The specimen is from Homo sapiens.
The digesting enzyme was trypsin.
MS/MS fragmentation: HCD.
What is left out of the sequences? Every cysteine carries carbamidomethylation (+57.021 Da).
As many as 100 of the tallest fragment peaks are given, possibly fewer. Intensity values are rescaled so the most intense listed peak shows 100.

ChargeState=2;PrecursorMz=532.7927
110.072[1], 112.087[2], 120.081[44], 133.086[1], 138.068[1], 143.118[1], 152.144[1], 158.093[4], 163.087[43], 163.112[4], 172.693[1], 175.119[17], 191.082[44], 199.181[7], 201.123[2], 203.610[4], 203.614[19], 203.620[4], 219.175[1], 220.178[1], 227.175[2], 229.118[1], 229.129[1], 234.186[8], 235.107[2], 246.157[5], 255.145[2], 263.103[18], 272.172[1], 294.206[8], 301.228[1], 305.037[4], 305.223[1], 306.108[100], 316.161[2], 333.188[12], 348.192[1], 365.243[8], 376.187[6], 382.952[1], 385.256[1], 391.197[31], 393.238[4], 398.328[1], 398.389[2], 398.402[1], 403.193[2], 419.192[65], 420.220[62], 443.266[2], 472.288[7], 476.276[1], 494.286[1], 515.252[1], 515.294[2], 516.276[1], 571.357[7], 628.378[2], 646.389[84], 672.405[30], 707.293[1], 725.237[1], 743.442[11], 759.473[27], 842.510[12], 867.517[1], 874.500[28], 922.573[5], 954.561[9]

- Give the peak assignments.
  imm. R-NH3 112.087
imm. F 120.081
y1-NH3 158.093
a1 163.087
y1 175.119
b1 191.082
internal LL-CO 199.181
internal IS 201.123
internal LL 227.175
internal DL 229.118
y2-NH3 229.129
y2 246.157
b2 306.108
y3-NH3 316.161
y3 333.188
a3 391.197
y4-NH3 403.193
b3 419.192
y4 420.220
y5-H2O 515.294
y5-NH3 516.276
y6-H2O 628.378
y6 646.389
y7 759.473
y8 874.500

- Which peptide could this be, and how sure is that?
  (+43.01)-FDLLISSAR (99%)

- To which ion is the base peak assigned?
  The peak at m/z 306.108 is assigned to b2, which represents the first 2 residues (FD), charge 1+.